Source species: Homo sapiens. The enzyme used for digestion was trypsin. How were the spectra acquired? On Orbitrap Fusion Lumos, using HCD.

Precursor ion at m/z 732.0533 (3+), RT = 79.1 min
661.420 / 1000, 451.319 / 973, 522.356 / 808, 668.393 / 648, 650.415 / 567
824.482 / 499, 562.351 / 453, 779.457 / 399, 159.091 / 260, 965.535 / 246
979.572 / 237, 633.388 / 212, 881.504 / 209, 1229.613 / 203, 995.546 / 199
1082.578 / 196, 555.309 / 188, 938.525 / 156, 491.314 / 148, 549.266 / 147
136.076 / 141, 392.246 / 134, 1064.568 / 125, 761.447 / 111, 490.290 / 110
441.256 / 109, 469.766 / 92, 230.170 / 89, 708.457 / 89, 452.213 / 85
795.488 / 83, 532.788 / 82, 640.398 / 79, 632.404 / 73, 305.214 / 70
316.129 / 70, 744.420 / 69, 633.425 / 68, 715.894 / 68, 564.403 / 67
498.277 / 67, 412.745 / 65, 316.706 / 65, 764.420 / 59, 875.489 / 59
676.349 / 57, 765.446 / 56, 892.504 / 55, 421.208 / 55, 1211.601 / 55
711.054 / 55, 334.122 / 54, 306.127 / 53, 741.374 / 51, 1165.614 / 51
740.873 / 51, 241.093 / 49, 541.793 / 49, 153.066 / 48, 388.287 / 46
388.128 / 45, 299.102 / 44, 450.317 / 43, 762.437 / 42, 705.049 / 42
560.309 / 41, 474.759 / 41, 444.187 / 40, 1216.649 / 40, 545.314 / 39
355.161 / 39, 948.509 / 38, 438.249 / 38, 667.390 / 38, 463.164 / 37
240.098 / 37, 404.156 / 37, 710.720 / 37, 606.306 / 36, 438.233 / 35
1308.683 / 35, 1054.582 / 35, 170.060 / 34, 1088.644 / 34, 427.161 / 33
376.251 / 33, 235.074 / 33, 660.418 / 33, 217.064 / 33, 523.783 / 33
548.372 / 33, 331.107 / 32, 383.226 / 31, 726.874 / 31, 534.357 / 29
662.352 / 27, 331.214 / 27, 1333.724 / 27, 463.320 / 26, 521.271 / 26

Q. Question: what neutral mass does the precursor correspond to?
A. Subtract 1.00728 from the m/z and multiply the result by 3: 2193.138 Da.

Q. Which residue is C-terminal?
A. The residue is lysine (K).

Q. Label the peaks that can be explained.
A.
m/z 451.319: y1
m/z 522.356: y2
m/z 650.415: y3
m/z 779.457: y4
m/z 965.535: y5
m/z 392.246: b1
m/z 491.314: b2
m/z 562.351: b3
m/z 661.420: b4
m/z 824.482: b5
m/z 881.504: b6
m/z 938.525: b7
m/z 995.546: b8
m/z 1082.578: b9
m/z 1229.613: b10
m/z 632.404: y3-H2O
m/z 633.388: y3-NH3
m/z 761.447: y4-H2O
m/z 762.437: y4-NH3
m/z 948.509: y5-NH3
m/z 474.759: y5-NH3(2+)
m/z 1064.568: b9-H2O
m/z 1165.614: b10-CH4SO
m/z 1211.601: b10-H2O
m/z 463.320: a2
m/z 534.357: a3
m/z 633.425: a4
m/z 1054.582: a9
m/z 710.720: prec-CH4SO(3+)
m/z 217.064: int(SM(ox)-H2O)
m/z 235.074: int(SM(ox))
m/z 306.127: int(M(ox)W-CO)
m/z 316.129: int(WE)
m/z 334.122: int(M(ox)W)
m/z 444.187: int(WEQ)
m/z 463.164: int(M(ox)WE)
m/z 136.076: Imm-Y
m/z 159.091: Imm-W
m/z 305.214: whole tag
m/z 711.054: prec-CH4SO(3+) M+1

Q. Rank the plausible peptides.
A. (tmtpro)-SVAVYGGGSM(ox)WEQAK(tmtpro)
How sure: 99%

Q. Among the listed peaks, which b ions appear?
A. b1, b2, b3, b4, b5, b6, b7, b8, b9 and b10.

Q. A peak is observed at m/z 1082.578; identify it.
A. The identity of the m/z 1082.578 peak is b9: the first 9 residues (SVAVYGGGS), charge 1+.

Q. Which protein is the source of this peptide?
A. ATP-dependent RNA helicase DDX42 (DDX42, Q86XP3), residues 357 to 371.